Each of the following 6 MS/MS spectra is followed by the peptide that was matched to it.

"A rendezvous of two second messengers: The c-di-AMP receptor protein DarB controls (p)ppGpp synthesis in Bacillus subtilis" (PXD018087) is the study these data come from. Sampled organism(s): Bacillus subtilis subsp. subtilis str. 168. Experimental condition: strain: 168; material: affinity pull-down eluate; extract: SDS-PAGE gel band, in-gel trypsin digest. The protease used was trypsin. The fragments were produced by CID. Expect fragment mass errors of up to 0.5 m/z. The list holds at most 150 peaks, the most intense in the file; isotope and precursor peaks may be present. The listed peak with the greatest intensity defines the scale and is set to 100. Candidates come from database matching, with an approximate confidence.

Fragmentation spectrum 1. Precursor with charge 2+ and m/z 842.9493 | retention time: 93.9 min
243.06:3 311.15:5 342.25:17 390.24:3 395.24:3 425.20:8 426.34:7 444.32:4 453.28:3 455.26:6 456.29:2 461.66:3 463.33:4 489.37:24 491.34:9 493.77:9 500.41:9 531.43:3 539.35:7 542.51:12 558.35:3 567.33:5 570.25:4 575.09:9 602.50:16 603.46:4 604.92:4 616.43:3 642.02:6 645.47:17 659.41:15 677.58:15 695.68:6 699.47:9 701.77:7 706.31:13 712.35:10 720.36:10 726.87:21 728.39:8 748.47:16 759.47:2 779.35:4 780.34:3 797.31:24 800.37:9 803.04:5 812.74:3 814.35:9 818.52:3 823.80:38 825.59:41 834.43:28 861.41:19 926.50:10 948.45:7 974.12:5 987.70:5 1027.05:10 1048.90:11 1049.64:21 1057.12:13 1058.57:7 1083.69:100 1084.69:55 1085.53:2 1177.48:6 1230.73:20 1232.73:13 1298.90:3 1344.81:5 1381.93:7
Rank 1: IEVIFPPGGDAALTER, fairly high, 90%
Mods: none
Cleavages seen: 6 of 15
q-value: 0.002
Taxon: Bacillus subtilis
Peak assignments:
  243.06 b2
  342.25 b3
  455.26 b4
  456.29 b4 isotope
  493.77 y10(2+)
  500.41 y4-H2O
  542.51 y11(2+)
  602.50 b5
  603.46 b5 isotope
  699.47 b6
  825.59 a8
  1083.69 y11
  1084.69 y11 isotope
  1230.73 y12
  1381.93 b14

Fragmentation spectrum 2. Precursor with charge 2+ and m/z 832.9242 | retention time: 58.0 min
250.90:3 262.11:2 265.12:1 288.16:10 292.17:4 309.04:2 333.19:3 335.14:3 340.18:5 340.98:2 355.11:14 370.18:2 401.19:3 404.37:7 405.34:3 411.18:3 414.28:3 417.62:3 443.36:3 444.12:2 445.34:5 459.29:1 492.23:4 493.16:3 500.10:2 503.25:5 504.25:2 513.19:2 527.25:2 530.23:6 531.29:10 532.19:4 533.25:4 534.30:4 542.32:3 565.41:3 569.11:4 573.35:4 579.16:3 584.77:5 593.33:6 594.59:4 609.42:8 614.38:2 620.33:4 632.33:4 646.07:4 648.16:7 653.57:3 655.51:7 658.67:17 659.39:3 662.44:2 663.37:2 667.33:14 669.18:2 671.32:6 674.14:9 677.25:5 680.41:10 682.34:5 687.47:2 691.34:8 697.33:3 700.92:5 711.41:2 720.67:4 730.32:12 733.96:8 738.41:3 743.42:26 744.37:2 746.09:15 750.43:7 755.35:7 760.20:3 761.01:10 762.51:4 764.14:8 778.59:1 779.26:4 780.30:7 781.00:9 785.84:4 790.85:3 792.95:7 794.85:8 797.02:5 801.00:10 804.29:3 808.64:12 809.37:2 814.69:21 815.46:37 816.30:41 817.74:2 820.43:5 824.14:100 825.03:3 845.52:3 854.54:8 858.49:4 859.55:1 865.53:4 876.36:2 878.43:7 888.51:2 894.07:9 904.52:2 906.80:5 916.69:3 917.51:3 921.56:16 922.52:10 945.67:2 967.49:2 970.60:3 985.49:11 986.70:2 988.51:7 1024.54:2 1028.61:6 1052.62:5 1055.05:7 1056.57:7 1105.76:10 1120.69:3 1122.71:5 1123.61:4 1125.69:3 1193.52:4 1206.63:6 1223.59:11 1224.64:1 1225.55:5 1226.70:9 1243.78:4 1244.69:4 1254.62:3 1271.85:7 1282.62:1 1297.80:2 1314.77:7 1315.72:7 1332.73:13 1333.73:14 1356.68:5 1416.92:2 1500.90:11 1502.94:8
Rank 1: EALQTHQNPLEAWK, high, 99%
Mods: none
Cleavages seen: 7 of 13
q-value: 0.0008
Taxon: Bacillus subtilis
Peak assignments:
  333.19 y2
  404.37 y3
  414.28 a4
  663.37 b6-NH3
  680.41 b6
  743.42 y6
  744.37 y6 isotope
  808.64 b7
  824.14 p-H2O(2+)
  904.52 b8-H2O
  985.49 y8
  1122.71 y9
  1123.61 y9 isotope
  1206.63 y10-NH3
  1223.59 y10
  1224.64 y10 isotope
  1244.69 b11-NH3
  1314.77 b12-H2O
  1332.73 b12
  1333.73 y11-H2O
  1500.90 b13-H2O

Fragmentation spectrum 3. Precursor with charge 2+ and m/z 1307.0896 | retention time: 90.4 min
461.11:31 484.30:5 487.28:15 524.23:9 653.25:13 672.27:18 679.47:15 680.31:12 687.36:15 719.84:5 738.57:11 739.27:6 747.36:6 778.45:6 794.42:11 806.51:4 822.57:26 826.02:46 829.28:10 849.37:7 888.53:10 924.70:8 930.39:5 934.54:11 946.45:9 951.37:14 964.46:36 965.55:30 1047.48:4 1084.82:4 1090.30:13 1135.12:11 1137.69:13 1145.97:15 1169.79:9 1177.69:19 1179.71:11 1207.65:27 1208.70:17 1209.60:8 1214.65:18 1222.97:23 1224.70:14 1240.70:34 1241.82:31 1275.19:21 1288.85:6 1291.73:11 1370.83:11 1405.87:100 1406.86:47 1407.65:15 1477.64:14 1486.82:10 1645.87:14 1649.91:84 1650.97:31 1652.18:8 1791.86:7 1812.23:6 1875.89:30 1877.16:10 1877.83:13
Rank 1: SAVSYDDPEPFTPAWQEQM[Oxidation]TGIK, fairly high, 90%
Mods: oxidation on M19
Cleavages seen: 8 of 22
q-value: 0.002
Taxon: Bacillus subtilis
Peak assignments:
  653.25 y11(2+)
  738.57 b7
  822.57 y7
  946.45 b9-H2O
  964.46 b9
  1135.12 y19(2+)
  1169.79 y20-H2O(2+)
  1207.65 y10
  1291.73 b12-H2O
  1405.87 y12
  1406.86 y12 isotope
  1477.64 b14
  1645.87 b15-H2O
  1649.91 y14
  1650.97 y14 isotope
  1791.86 b16
  1875.89 y16

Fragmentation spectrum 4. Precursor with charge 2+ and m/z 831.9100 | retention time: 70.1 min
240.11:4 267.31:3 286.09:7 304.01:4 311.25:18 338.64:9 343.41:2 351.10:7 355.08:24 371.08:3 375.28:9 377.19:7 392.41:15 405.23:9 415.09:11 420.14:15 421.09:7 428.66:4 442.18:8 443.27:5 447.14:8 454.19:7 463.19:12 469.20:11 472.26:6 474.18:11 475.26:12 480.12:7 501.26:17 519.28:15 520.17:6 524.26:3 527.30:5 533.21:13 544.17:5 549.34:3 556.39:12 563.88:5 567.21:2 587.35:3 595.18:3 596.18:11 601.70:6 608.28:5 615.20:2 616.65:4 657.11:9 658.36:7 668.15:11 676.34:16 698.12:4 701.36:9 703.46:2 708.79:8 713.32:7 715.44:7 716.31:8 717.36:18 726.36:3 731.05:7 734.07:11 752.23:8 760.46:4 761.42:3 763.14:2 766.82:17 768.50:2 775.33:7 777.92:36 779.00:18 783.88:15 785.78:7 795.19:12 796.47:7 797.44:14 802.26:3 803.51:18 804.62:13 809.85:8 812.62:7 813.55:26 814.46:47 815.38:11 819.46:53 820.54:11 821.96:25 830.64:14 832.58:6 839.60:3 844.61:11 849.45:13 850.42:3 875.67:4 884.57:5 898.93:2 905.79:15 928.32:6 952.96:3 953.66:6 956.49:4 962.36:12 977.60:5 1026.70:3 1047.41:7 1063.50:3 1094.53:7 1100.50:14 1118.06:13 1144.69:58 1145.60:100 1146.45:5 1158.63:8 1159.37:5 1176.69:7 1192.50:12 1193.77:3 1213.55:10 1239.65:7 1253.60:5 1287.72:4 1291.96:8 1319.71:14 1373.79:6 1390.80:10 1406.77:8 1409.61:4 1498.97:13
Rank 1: AGGAYVPLDPSYPAER, fairly high, 90%
Mods: none
Cleavages seen: 7 of 15
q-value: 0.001
Taxon: Bacillus subtilis
Peak assignments:
  286.09 y2-H2O
  375.28 y3
  420.14 b5
  454.19 y4-H2O
  472.26 y4
  501.26 b6-H2O
  519.28 b6
  520.17 b6 isotope
  819.46 y7
  820.54 y7 isotope
  844.61 b9
  1047.41 y9
  1144.69 y10
  1406.77 y12

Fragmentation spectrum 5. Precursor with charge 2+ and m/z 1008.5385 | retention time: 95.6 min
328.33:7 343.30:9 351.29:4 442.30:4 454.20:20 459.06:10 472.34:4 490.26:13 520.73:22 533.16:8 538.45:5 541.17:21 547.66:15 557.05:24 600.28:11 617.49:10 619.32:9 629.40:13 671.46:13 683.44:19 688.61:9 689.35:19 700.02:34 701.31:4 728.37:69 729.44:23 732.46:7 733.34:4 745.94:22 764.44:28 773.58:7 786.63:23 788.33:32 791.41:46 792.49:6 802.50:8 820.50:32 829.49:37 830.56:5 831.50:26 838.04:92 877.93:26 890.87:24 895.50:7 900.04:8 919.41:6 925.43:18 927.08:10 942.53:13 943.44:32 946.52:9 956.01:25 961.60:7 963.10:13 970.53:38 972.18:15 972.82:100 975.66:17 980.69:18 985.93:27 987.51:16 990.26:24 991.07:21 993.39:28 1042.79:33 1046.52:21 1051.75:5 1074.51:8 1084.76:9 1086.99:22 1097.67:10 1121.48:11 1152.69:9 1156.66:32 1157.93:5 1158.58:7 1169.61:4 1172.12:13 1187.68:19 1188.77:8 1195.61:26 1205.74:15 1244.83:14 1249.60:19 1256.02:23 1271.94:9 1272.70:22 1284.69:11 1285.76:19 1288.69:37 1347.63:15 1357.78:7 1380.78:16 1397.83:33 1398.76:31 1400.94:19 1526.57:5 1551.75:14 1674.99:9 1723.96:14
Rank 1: NLDFELKDVLTPENIQK, high, 99%
Mods: none
Cleavages seen: 8 of 16
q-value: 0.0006
Taxon: Bacillus subtilis
Peak assignments:
  343.30 b3
  472.34 b4-H2O
  490.26 b4
  619.32 b5
  728.37 y6
  729.44 y6 isotope
  732.46 b6
  733.34 b6 isotope
  829.49 y7
  830.56 y7 isotope
  942.53 y8
  1074.51 b9
  1156.66 y10
  1169.61 b10-H2O
  1187.68 b10
  1188.77 b10 isotope
  1284.69 y11
  1288.69 b11
  1357.78 a12
  1380.78 y12-NH3
  1397.83 y12
  1398.76 y12 isotope
  1723.96 b15-H2O

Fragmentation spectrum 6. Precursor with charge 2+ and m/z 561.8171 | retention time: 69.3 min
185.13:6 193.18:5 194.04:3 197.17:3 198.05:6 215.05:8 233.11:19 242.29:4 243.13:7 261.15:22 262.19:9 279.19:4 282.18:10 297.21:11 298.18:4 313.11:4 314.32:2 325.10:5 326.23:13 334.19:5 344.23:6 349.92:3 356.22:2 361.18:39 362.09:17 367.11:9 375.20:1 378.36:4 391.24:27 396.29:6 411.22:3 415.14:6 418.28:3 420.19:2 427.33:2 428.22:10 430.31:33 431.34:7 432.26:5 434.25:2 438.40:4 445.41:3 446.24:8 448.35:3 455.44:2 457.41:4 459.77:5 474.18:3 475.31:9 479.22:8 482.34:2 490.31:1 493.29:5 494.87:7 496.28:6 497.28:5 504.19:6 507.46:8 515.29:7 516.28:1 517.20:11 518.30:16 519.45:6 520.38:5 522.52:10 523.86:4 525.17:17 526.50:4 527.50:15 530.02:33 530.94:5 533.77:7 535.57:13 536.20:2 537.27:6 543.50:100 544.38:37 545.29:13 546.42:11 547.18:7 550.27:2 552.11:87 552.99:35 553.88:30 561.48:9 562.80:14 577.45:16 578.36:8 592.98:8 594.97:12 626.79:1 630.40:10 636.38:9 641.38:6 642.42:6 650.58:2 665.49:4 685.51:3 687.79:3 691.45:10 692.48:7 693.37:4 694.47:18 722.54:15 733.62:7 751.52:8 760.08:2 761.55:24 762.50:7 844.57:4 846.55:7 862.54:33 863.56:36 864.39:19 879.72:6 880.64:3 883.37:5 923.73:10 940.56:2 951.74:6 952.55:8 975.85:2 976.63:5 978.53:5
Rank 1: M[Oxidation]ITAIM[Oxidation]GILK, high, 98%
Mods: oxidation on M1 and oxidation on M6
Cleavages seen: 6 of 9
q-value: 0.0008
Taxon: Bacillus subtilis
Peak assignments:
  233.11 a2
  261.15 b2
  334.19 a3
  344.23 b3-H2O
  415.14 b4-H2O
  430.31 y4
  431.34 y4 isotope
  577.45 y5
  761.55 y7
  762.50 y7 isotope
  844.57 y8-H2O
  862.54 y8
  863.56 b8
  864.39 b8 isotope
  976.63 b9